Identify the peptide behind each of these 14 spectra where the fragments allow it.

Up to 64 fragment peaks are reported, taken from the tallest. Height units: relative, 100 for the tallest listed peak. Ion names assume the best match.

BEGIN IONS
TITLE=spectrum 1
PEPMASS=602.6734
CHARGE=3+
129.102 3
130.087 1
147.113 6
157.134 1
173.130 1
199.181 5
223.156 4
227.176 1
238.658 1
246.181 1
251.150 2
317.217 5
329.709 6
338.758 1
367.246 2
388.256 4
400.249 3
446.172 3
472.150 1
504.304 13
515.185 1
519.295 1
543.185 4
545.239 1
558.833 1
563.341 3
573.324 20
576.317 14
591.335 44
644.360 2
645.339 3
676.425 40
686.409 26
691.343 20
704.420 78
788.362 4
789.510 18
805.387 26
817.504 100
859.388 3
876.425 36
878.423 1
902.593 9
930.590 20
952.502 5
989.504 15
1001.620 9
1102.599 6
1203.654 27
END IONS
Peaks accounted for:
* 147.113 = y1
* 246.181 = y2
* 317.217 = y3
* 388.256 = y4
* 519.295 = y5
* 576.317 = y6
* 691.343 = y7
* 805.387 = y8
* 876.425 = y9
* 989.504 = y10
* 1102.599 = y11
* 367.246 = b3
* 504.304 = b4
* 591.335 = b5
* 704.420 = b6
* 817.504 = b7
* 930.590 = b8
* 1001.620 = b9
* 644.360 = b12++
* 129.102 = y1-H2O
* 130.087 = y1-NH3
* 788.362 = y8-NH3
* 859.388 = y9-NH3
* 573.324 = b5-H2O
* 686.409 = b6-H2O
* 400.249 = b7-H2O++
* 563.341 = a5
* 676.425 = a6
* 789.510 = a7
* 902.593 = a8
* 199.181 = internal IL-CO
* 223.156 = internal IH-CO
* 227.176 = internal IL
* 251.150 = internal IH
Rank 1: RPIHSILIANN[+0.9840]GMAAVK
Match probability: 0.99
Molecular formula: C79H136N24O22S
Mass error: +0.1 ppm
Bond coverage: 14 of 16
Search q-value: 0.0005

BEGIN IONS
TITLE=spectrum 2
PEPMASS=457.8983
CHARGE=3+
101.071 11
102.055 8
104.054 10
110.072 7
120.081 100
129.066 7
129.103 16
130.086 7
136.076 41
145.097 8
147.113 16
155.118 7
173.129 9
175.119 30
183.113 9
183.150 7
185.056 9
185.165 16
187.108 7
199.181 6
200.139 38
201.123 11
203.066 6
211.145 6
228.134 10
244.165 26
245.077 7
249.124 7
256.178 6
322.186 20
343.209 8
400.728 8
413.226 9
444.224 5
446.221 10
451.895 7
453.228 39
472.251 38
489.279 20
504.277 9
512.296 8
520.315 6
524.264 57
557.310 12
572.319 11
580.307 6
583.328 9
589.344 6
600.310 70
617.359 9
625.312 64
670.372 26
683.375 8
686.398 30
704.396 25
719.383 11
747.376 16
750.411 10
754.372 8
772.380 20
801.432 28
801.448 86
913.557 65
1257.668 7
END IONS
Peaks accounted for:
* 175.119 = y1
* 322.186 = y2
* 453.228 = y3
* 524.264 = y4
* 625.312 = y5
* 772.380 = y6
* 256.178 = b2
* 343.209 = b3
* 472.251 = b4
* 600.310 = b5
* 747.376 = b6
* 754.372 = y6-H2O
* 120.081 = b2-NH3++
* 572.319 = a5
* 719.383 = a6
* 451.895 = prec-H2O+++
* 187.108 = internal VS
* 249.124 = internal FT
* 101.071 = imm. Q
* 102.055 = imm. E
* 104.054 = imm. M
Rank 1: RVSEQFTAMFR
Match probability: 0.90
Molecular formula: C60H94N18O17S
Mass error: -2.5 ppm
Bond coverage: 9 of 10

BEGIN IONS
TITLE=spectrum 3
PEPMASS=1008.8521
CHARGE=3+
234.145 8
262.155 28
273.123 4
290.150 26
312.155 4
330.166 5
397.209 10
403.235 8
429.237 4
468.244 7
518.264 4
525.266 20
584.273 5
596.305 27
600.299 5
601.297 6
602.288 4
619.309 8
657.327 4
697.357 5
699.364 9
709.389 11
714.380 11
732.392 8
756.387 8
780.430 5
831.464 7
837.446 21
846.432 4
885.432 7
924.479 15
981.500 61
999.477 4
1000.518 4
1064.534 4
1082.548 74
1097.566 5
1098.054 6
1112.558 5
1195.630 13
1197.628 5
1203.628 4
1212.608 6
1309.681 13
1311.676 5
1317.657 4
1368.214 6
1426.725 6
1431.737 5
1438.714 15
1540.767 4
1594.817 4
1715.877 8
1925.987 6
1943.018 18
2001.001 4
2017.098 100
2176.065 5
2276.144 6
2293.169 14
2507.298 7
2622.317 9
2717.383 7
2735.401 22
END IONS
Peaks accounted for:
* 234.145 = y2
* 397.209 = y3
* 468.244 = y4
* 525.266 = y5
* 596.305 = y6
* 709.389 = y7
* 780.430 = y8
* 837.446 = y9
* 924.479 = y10
* 981.500 = y11
* 1082.548 = y12
* 1195.630 = y13
* 1309.681 = y14
* 1438.714 = y15
* 1594.817 = y17
* 1097.566 = y23++
* 2293.169 = y24
* 1203.628 = y25++
* 2507.298 = y26
* 2622.317 = y27
* 1311.676 = y27++
* 2735.401 = y28
* 1368.214 = y28++
* 290.150 = b2
* 403.235 = b3
* 518.264 = b4
* 619.309 = b5
* 732.392 = b6
* 831.464 = b7
* 1317.657 = b12
* 1715.877 = b16
* 1943.018 = b18
* 1064.534 = y12-H2O
* 2176.065 = y23-H2O
* 2276.144 = y24-NH3
* 2717.383 = y28-H2O
* 601.297 = b5-H2O
* 714.380 = b6-H2O
* 1925.987 = b18-NH3
* 262.155 = a2
* 312.155 = internal IDT-H2O
* 330.166 = internal IDT
* 429.237 = internal VIDT
Rank 1: W[+3.9949]VIDTIVGKEDGIGVENLTGSGAIAGAYSK
Match probability: 0.90
Molecular formula: C133H214N34O46
Mass error: -3.5 ppm
Bond coverage: 22 of 29
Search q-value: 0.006

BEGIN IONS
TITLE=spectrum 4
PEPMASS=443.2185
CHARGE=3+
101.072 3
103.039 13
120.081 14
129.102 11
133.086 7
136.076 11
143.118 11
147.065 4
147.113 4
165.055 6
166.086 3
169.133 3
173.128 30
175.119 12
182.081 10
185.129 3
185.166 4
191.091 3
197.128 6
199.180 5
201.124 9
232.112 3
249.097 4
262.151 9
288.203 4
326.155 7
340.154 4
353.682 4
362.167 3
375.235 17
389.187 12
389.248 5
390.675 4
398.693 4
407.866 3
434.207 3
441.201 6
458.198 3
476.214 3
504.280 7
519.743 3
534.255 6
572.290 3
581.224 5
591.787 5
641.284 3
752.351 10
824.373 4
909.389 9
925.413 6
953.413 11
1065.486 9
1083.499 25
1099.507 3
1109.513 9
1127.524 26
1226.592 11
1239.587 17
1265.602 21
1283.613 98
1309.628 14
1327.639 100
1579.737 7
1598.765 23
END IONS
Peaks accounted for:
* 175.119 = y1
* 262.151 = y2
* 375.235 = y3
* 504.280 = y4
* 1127.524 = y9
* 1226.592 = y10
* 201.124 = b2
* 824.373 = b7
* 953.413 = b8
* 1109.513 = y9-H2O
* 173.128 = a2
* 925.413 = a8
* 1327.639 = prec
Rank 1: TVLELETELSR with a calcium ion in place of two protons (+37.947 Da) (unlocalised)
Match probability: 0.90

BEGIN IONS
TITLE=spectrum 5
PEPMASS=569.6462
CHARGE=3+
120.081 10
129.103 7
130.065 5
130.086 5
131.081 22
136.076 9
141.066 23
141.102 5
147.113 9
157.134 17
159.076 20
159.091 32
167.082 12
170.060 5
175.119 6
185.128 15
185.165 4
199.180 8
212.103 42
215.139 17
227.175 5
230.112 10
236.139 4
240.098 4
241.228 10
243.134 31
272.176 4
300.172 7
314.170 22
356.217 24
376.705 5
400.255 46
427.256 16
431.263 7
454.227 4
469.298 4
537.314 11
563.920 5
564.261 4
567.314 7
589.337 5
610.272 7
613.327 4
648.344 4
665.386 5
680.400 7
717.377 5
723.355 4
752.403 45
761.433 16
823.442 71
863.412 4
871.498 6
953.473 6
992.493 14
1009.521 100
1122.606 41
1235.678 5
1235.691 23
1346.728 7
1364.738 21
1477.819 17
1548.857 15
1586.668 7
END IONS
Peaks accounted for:
* 147.113 = y1
* 400.255 = y4
* 537.314 = y5
* 752.403 = y7
* 376.705 = y7++
* 823.442 = y8
* 1009.521 = y9
* 1122.606 = y10
* 1235.691 = y11
* 1364.738 = y12
* 1477.819 = y13
* 1548.857 = y14
* 159.076 = b2
* 230.112 = b3
* 129.103 = y1-H2O
* 130.086 = y1-NH3
* 648.344 = y6-NH3
* 992.493 = y9-NH3
* 1346.728 = y12-H2O
* 141.066 = b2-H2O
* 212.103 = b3-H2O
* 454.227 = b5-H2O
* 567.314 = b6-H2O
* 680.400 = b7-H2O
* 131.081 = a2
* 157.134 = internal AL-CO
* 185.128 = internal AL
* 199.180 = internal LL-CO
* 215.139 = internal LE-CO
* 227.175 = internal LL
* 243.134 = internal LE
* 272.176 = internal LW-CO
* 300.172 = internal LW
* 314.170 = internal ALE
* 356.217 = internal LEL
* 427.256 = internal ALEL
* 469.298 = internal LELL
* 159.091 = imm. W
Rank 1: GTALELLWASQHPGVK
Match probability: 0.99
Molecular formula: C78H123N21O22
Mass error: +0.9 ppm
Bond coverage: 11 of 15
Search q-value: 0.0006

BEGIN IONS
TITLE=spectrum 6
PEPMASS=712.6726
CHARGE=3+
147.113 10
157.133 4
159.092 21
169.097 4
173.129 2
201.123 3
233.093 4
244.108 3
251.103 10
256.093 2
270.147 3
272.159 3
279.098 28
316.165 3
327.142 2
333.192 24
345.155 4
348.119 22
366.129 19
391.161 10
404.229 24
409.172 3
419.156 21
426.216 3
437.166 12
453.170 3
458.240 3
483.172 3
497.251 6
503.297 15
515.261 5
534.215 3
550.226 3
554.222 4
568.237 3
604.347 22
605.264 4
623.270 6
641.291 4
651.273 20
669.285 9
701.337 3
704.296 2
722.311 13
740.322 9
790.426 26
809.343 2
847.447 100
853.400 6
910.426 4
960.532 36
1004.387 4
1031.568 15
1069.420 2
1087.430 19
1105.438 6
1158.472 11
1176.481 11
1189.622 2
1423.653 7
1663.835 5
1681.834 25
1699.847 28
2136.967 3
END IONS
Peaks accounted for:
* 147.113 = y1
* 333.192 = y2
* 404.229 = y3
* 503.297 = y4
* 604.347 = y5
* 790.426 = y6
* 847.447 = y7
* 960.532 = y8
* 1031.568 = y9
* 1699.847 = y17
* 279.098 = b2
* 366.129 = b3
* 437.166 = b4
* 534.215 = b5
* 1004.387 = b11
* 1105.438 = b12
* 1176.481 = b13
* 316.165 = y2-NH3
* 1681.834 = y17-H2O
* 348.119 = b3-H2O
* 419.156 = b4-H2O
* 1087.430 = b12-H2O
* 1158.472 = b13-H2O
* 251.103 = a2
* 409.172 = a4
* 169.097 = internal AP
* 173.129 = internal TV-CO
* 201.123 = internal TV
* 244.108 = internal GW
* 256.093 = internal TD[-18.0106]G
* 270.147 = internal PAT
* 272.159 = internal TVA
* 327.142 = internal GWT-H2O
* 345.155 = internal GWT
* 458.240 = internal LGWT
* 159.092 = imm. W
Rank 1: YDSAPATD[-18.0106]GSGTALGWTVAWK
Match probability: 0.65
Other contenders: YDSAPAT[-18.0106]DGSGTALGWTVAWK (0.10); YDSAPATDGS[-18.0106]GTALGWTVAWK (0.10)
Protein match: Streptavidin (P22629)

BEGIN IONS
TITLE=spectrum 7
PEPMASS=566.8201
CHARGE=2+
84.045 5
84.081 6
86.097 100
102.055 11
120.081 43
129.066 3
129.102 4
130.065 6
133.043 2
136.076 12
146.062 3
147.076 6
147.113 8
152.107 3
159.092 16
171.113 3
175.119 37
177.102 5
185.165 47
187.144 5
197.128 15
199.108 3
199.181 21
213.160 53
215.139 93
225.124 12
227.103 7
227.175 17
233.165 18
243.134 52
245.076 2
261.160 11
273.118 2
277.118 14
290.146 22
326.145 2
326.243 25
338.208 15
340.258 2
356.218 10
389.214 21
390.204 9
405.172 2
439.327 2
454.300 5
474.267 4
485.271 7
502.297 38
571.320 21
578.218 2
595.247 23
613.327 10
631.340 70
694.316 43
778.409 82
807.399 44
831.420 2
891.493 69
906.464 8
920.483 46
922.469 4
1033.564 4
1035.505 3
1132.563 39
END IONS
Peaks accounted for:
* 175.119 = y1
* 290.146 = y2
* 405.172 = y3
* 595.247 = y4
* 694.316 = y5
* 807.399 = y6
* 920.483 = y7
* 1033.564 = y8
* 213.160 = b2
* 326.243 = b3
* 439.327 = b4
* 273.118 = y2-NH3
* 578.218 = y4-NH3
* 185.165 = a2
* 340.258 = internal LLL
* 86.097 = imm. L/I
* 159.092 = imm. W
Rank 1: VLLLVW[+3.9949]DDR
Match probability: 0.45
Other contenders: VILLVW[+3.9949]DDR (0.45)

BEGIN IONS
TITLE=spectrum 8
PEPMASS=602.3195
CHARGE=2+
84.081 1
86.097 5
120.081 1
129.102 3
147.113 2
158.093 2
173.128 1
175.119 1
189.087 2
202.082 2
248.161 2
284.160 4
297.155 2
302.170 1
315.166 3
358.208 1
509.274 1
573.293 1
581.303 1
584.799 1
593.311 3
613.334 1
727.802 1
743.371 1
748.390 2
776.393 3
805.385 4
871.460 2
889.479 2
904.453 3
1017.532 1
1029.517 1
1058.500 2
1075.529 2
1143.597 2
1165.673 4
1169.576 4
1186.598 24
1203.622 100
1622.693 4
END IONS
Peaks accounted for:
* 147.113 = y1
* 248.161 = y2
* 613.334 = y5
* 776.393 = y6
* 889.479 = y7
* 202.082 = b2
* 315.166 = b3
* 129.102 = y1-H2O
* 871.460 = y7-H2O
* 297.155 = b3-H2O
* 593.311 = prec-H2O++
* 84.081 = imm. K-NH3
* 86.097 = imm. L/I
Rank 1: NSLIYHS[+27.9949]ITK
Match probability: 0.35

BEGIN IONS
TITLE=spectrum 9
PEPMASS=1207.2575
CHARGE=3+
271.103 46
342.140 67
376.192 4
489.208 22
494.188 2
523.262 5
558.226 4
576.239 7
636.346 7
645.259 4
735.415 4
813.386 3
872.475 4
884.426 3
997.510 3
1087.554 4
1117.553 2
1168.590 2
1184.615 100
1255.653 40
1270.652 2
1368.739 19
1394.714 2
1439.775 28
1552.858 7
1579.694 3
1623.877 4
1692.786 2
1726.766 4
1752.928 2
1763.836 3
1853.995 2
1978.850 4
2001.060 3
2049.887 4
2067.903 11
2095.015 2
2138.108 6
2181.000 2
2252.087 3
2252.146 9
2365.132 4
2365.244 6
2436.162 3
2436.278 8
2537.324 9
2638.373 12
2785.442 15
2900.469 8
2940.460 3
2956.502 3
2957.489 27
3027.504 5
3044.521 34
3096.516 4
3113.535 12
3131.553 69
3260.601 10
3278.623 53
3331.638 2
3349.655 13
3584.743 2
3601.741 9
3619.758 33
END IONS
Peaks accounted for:
* 376.192 = y3
* 523.262 = y4
* 636.346 = y5
* 735.415 = y6
* 872.475 = y7
* 1184.615 = y10
* 1255.653 = y11
* 1368.739 = y12
* 1439.775 = y13
* 1552.858 = y14
* 1752.928 = y16
* 1853.995 = y17
* 2001.060 = y18
* 2138.108 = y19
* 2252.146 = y20
* 2365.244 = y21
* 2436.278 = y22
* 2537.324 = y23
* 2638.373 = y24
* 2785.442 = y25
* 2900.469 = y26
* 2957.489 = y27
* 3044.521 = y28
* 3131.553 = y29
* 3278.623 = y30
* 3349.655 = y31
* 271.103 = b3
* 342.140 = b4
* 489.208 = b5
* 576.239 = b6
* 2067.903 = b20
* 2181.000 = b21
* 2436.162 = b24
* 2940.460 = y27-NH3
* 3027.504 = y28-NH3
* 3113.535 = y29-H2O
* 3260.601 = y30-H2O
* 558.226 = b6-H2O
* 645.259 = b7-H2O
* 1978.850 = b19-H2O
* 2049.887 = b20-H2O
* 3619.758 = prec
Rank 1: [+27.9949]-GNAAFSSGDFTTAINHFTEAIALAPTNHVLFSNR
Match probability: 0.90
Molecular formula: C161H239N45O51
Mass error: +0.4 ppm
Bond coverage: 26 of 33
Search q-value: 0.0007

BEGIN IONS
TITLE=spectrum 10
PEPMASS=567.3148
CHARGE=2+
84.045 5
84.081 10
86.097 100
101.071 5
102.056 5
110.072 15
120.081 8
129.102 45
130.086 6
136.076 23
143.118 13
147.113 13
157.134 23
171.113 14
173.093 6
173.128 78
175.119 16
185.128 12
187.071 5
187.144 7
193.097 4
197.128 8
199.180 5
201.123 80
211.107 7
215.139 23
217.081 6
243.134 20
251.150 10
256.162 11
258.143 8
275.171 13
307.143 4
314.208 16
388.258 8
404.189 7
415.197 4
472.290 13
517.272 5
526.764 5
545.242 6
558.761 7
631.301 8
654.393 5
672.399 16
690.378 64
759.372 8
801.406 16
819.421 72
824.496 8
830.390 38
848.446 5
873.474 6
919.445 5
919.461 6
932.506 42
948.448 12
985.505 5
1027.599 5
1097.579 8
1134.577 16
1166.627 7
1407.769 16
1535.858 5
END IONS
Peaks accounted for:
* 147.113 = y1
* 275.171 = y2
* 388.258 = y3
* 690.378 = y7
* 819.421 = y8
* 932.506 = y9
* 201.123 = b2
* 314.208 = b3
* 129.102 = y1-H2O
* 130.086 = y1-NH3
* 258.143 = y2-NH3
* 801.406 = y8-H2O
* 173.128 = a2
* 157.134 = internal AI-CO
* 185.128 = internal AI
* 187.071 = internal EG
* 215.139 = internal IE-CO
* 243.134 = internal IE
* 84.045 = imm. E-H2O
* 84.081 = imm. K-NH3
* 86.097 = imm. L/I
* 101.071 = imm. Q
* 102.056 = imm. E
Rank 1: SLIEGSSAIQK via the M+1 peak
Match probability: 0.99
Molecular formula: C48H85N13O18
Bond coverage: 6 of 10
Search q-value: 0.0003

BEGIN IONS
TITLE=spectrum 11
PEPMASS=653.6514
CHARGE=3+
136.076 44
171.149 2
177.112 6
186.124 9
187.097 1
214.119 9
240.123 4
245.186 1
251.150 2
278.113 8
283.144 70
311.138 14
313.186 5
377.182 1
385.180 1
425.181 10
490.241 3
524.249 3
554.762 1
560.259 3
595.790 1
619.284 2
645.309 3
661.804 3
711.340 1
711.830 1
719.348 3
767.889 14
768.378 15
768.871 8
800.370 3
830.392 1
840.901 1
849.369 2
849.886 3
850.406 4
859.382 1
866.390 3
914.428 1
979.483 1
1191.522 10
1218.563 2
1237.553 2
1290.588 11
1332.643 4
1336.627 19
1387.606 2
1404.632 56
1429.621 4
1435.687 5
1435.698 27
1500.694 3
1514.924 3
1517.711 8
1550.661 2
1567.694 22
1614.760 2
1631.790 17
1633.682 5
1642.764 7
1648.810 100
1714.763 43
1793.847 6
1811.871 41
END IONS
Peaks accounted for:
* 245.186 = y2
* 866.390 = y8
* 979.483 = y9
* 1237.553 = y11
* 1336.627 = y12
* 1435.698 = y13
* 1648.810 = y15
* 1811.871 = y16
* 311.138 = b2
* 425.181 = b3
* 524.249 = b4
* 1714.763 = b15
* 849.369 = y8-NH3
* 1631.790 = y15-NH3
* 1793.847 = y16-H2O
* 283.144 = a2
* 186.124 = internal NV-CO
* 214.119 = internal NV
* 278.113 = internal YN
* 313.186 = internal NVV
* 377.182 = internal YNV
* 136.076 = imm. Y
Rank 1: FYNVVVEELPSNVADLL plus a calcium ion in place of two protons (+37.947 Da), site not determined
Match probability: 0.90

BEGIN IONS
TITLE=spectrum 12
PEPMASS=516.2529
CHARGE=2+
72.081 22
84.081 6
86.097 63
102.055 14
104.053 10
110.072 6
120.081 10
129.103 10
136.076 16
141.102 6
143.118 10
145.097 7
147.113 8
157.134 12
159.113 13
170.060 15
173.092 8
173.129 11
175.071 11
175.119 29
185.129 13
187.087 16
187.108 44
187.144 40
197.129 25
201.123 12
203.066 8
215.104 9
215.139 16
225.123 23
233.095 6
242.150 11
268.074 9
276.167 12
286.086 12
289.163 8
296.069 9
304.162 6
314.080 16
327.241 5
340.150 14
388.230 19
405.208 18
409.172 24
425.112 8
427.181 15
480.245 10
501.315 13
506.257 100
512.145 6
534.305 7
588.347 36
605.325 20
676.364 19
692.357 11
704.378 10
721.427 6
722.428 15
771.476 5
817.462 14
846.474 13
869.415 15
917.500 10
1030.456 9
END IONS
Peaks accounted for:
* 175.119 = y1
* 605.325 = y4
* 692.357 = y5
* 225.123 = b2
* 340.150 = b3
* 427.181 = b4
* 409.172 = b4-H2O
* 197.129 = a2
* 86.097 = imm. L/I
* 104.053 = imm. M
Rank 1: LE[-18.0106]DSMWLR
Match probability: 0.80
Other contenders: LED[-18.0106]SMWLR (0.05)

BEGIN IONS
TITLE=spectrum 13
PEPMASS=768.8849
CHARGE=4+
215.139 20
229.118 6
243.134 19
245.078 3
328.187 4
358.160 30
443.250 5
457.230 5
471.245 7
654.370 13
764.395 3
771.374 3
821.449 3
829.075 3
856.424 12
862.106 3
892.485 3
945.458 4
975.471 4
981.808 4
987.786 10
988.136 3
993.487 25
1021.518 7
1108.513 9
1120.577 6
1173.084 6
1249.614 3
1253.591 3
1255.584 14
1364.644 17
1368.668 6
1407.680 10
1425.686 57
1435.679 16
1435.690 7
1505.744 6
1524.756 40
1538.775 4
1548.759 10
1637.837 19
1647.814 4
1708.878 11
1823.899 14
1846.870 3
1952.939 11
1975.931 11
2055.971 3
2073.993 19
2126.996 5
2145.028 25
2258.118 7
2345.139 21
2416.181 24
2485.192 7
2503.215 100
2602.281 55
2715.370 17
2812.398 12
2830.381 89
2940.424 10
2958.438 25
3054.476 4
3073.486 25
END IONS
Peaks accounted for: nothing assigned
Rank 1: unassigned

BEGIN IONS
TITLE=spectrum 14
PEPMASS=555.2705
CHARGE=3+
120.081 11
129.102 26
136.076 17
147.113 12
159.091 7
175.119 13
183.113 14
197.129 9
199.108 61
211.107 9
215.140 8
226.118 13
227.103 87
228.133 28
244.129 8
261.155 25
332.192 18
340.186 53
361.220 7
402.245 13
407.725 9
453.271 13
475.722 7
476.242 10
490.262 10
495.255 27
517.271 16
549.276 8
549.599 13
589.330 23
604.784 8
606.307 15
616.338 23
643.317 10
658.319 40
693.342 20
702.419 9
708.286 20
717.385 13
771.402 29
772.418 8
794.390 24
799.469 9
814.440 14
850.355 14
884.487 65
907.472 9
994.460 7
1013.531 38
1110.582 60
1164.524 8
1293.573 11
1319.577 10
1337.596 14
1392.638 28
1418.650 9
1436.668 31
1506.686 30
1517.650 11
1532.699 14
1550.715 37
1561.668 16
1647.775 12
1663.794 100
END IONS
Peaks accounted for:
* 175.119 = y1
* 402.245 = y3
* 517.271 = y4
* 616.338 = y5
* 717.385 = y6
* 814.440 = y7
* 407.725 = y7++
* 604.784 = y11++
* 1337.596 = y12
* 1436.668 = y13
* 1550.715 = y14
* 228.133 = b2
* 708.286 = b6
* 850.355 = b8
* 1319.577 = y12-H2O
* 1418.650 = y13-H2O
* 1532.699 = y14-H2O
* 211.107 = b2-NH3
* 549.599 = prec-NH3+++
* 1663.794 = prec
Rank 1: LNVEVDAAPTVDLNR plus a calcium ion in place of two protons (+37.947 Da), site not determined
Match probability: 0.90

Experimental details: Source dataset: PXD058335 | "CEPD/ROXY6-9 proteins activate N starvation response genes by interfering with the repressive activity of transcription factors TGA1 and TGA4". The sample was obtained from Arabidopsis thaliana. Digestion protease: trypsin. The instrument was Q Exactive HF. Where isotope peaks gave a fragment's charge, it was converted to its singly charged m/z.